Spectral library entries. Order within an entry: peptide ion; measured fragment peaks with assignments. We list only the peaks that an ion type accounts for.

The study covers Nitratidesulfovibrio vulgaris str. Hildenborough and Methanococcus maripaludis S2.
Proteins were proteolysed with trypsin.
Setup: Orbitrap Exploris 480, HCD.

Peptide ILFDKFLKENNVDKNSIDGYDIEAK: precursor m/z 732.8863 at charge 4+
102.055	13	imm E
120.081	53	imm F
129.103	100	y1-18
130.087	14	y1-17
136.076	31	imm Y
147.113	30	y1
199.181	99	a2
201.124	33	y2-17
218.151	41	y2
227.177	50	b2
460.281	22	y4
575.308	17	y5
676.344	13	y23^4
676.845	21	y12^2
704.615	14	y24^4
704.862	16	y24^4 M+1
728.630	13	prec-17^4
728.877	13	prec-17^4 M+1
785.423	16	b20^3
795.392	47	y7
823.758	18	b21^3
852.435	22	y22^3
901.455	65	y23^3
910.422	94	y8
939.153	21	y24^3
1023.508	20	y9
1110.533	17	y10
1224.586	15	y11
Reliability: 0.99

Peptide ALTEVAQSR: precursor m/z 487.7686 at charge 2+
102.055	10	imm E
157.134	79	a2
185.129	35	b2
262.151	9	y2
268.165	10	b3-18
300.155	38	internal EVA
390.211	14	y3
443.240	11	y4-18
461.247	77	y4
478.763	14	prec-18^2
560.316	74	y5
689.360	57	y6
773.385	9	y7-17
790.405	100	y7
Reliability: 0.99

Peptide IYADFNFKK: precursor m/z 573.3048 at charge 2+
120.081	12	imm F
129.102	48	y1-18
130.087	8	y1-17
136.076	70	imm Y
147.113	15	y1
249.160	77	a2
275.209	8	y2
276.171	7	internal FK
277.155	26	b2
350.138	6	internal YAD
422.278	6	y3
448.184	7	internal ADFN
516.764	11	y8^2
536.318	8	y4
683.389	18	y5
798.414	25	y6
851.448	5	y7-18
852.432	5	y7-17
869.454	100	y7
1032.517	45	y8
Reliability: 0.99

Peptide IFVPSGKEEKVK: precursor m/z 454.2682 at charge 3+
102.056	3	imm E
120.081	24	imm F
129.103	26	y1-18
130.087	7	y1-17
147.113	15	y1
157.098	3	internal PS-28
169.134	2	internal VP-28
185.093	3	internal PS
197.130	3	internal VP
219.150	15	internal FV-28
233.165	29	a2
246.182	3	y2
247.144	4	internal FV
261.161	22	b2
492.282	11	y9-18^2
501.286	100	y9^2
541.815	4	y10-18^2
550.821	24	y10^2
615.340	2	y5-17
624.354	8	y11^2
628.296	2	internal PSGKEE
632.367	4	y5
817.477	7	y7
904.514	13	y8
1001.565	22	y9
Reliability: 0.99